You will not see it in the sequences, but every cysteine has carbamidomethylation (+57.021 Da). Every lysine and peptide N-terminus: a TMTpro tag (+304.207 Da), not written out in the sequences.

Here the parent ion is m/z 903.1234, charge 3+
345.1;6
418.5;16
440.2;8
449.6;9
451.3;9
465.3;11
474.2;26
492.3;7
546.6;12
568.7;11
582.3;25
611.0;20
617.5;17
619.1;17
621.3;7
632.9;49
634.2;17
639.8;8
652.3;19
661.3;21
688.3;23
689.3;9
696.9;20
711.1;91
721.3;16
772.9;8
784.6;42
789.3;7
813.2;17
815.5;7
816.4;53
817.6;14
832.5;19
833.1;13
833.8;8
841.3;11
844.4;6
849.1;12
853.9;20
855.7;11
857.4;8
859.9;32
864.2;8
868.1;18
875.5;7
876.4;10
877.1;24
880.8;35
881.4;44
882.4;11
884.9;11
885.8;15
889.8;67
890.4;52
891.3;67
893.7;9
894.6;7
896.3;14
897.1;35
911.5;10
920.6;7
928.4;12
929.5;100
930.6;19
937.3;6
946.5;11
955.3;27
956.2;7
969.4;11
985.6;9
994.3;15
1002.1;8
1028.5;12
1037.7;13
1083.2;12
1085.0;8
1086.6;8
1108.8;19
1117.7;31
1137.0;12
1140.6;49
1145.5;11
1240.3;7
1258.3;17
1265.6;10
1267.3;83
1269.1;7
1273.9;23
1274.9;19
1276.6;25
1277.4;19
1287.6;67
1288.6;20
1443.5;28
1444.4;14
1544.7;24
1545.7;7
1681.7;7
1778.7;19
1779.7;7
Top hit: LQAAQLPHTGVFGQSFSCPSDR
Est. probability: 99%
Lower-ranked matches: none in contention
Modified residues: only the fixed ones
Formula: C112[13C]7H184N32[15N]2O36S
Theoretical neutral mass: 2706.3509 Da
Precursor error: -0.9 ppm
Bonds covered: 16 of 21
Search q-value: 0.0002
Organism: Homo sapiens
Measured neutral mass: 2706.348 Da
Peak identities: 474.2 y4; 582.3 b8^2; 632.9 b9^2; 634.2 y5; 661.3 b10^2; 688.3 b4; 689.3 b4+i; 711.1 b11^2; 721.3 y6; 772.9 y14^2; 784.6 b12^2; 813.2 b13^2; 816.4 b5; 817.6 b5+i; 832.5 y15-H2O^2; 841.3 y15^2; 868.1 b14-H2O^2; 877.1 b14^2; 889.8 y16^2; 897.1 precursor-H2O^3; 911.5 b15-H2O^2 or b6-H2O; 920.6 b15^2; 929.5 b6; 930.6 b6+i; 946.5 y17^2; 955.3 y8; 956.2 y8+i; 994.3 b16^2; 1028.5 b17-H2O^2; 1037.7 b17^2; 1117.7 b18^2; 1140.6 y10; 1145.5 y21^2 or b8-H2O; 1258.3 b21-H2O^2; 1267.3 b21^2; 1287.6 y11; 1288.6 y11+i; 1443.5 y13; 1444.4 y13+i; 1544.7 y14; 1545.7 y14+i; 1681.7 y15; 1778.7 y16; 1779.7 y16+i

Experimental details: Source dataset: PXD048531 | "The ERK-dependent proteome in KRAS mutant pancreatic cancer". Taxon: Homo sapiens. The proteins had been digested by trypsin. Instrument used: Orbitrap Fusion Lumos. Fragmentation used: CID. Low-resolution MS/MS; allow 0.5 m/z on fragment masses.